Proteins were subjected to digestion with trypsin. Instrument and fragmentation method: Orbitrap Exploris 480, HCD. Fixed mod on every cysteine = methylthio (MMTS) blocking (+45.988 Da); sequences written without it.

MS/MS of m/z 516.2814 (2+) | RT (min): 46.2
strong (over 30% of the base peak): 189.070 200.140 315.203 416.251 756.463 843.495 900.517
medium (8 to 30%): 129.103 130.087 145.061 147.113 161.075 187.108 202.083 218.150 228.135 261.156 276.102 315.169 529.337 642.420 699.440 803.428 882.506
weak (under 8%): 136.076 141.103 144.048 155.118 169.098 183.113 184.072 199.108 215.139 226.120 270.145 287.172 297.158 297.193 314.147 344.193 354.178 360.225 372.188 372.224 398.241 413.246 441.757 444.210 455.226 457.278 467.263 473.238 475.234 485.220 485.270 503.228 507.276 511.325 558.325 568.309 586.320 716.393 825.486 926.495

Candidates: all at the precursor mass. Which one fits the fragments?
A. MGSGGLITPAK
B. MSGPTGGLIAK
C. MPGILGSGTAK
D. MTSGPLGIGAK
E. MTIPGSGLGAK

MGSGGLITPAK (A). Counting the matched b and y ions gives 13 for A, 5 for B, 3 for C, 3 for D and 3 for E.

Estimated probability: 99%
Identified fragments: 129.10 [y(1)-18]; 130.09 [y(1)-17]; 141.10 [int(PA-28)]; 145.06 [int(GS)]; 147.11 [y(1)]; 161.08 [a(2)]; 169.10 [int(PA)]; 184.07 [int(GSG-18)]; 189.07 [b(2)]; 199.11 [int(TP)]; 200.14 [y(2)-18]; 202.08 [int(GSG)]; 215.14 [int(IT)]; 218.15 [y(2)]; 228.14 [int(GGL)]; 270.15 [int(TPA)]; 276.10 [b(3)]; 297.19 [y(3)-18]; 315.17 [int(SGGL)]; 315.20 [y(3)]; 398.24 [y(4)-18]; 413.25 [y(9)-18(2+)]; 416.25 [y(4)]; 441.76 [y(10)-18(2+)]; 475.23 [a(6)]; 485.22 [b(6)-18]; 503.23 [b(6)]; 507.28 [p-18(2+)]; 511.33 [y(5)-18]; 529.34 [y(5)]; 642.42 [y(6)]; 699.44 [y(7)]; 756.46 [y(8)]; 825.49 [y(9)-18]; 843.50 [y(9)]; 882.51 [y(10)-18]; 900.52 [y(10)]